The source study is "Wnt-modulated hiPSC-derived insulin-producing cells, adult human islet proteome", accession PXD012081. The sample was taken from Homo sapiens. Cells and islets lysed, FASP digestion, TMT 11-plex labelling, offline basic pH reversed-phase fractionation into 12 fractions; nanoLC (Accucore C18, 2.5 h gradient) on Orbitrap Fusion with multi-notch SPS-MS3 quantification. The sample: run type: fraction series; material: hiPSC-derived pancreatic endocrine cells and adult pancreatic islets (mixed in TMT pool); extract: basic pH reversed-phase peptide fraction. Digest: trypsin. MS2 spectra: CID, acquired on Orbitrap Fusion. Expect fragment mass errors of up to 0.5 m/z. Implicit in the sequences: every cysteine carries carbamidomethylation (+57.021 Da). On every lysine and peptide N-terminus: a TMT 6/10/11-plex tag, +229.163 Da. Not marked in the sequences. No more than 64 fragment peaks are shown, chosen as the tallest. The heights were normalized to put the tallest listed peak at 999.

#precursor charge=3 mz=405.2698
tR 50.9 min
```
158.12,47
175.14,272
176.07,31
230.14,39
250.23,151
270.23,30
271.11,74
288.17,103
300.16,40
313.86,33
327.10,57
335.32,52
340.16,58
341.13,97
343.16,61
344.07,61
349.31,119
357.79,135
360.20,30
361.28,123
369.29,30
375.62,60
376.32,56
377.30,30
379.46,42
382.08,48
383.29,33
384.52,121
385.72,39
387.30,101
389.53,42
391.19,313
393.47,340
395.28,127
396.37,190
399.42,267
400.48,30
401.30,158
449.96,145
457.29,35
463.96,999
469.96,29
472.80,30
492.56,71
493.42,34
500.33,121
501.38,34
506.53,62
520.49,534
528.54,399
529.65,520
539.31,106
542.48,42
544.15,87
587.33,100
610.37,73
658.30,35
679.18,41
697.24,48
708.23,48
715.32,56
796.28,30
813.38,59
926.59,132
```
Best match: LRGASVIIR (0.99)
Mods: only the fixed ones | Elemental formula: C51[13C]4H101N16[15N]O13 | Mass error: +0.5 ppm | Intensity explained: 51% | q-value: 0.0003 | Protein: Haloacid dehalogenase-like hydrolase domain-containing protein 2 (HDHD2, Q9H0R4) | Protein positions: 35-43 | Species: Homo sapiens | Order not fixed by the main ion series: G3-A4
Peak labels:
y1 175.14
y2 288.17
y3 401.30
y4 500.33
y5 587.33
b1 343.16
b2^2 250.23
b5^2 357.79
b7 926.59
b7^2 463.96
b8^2 520.49
y1-NH3 158.12
y2-H2O 270.23
y2-NH3 271.11
b3-NH3 539.31
b4-NH3 610.37
a3 528.54
prec-H2O^3 399.42
y4 M+1 501.38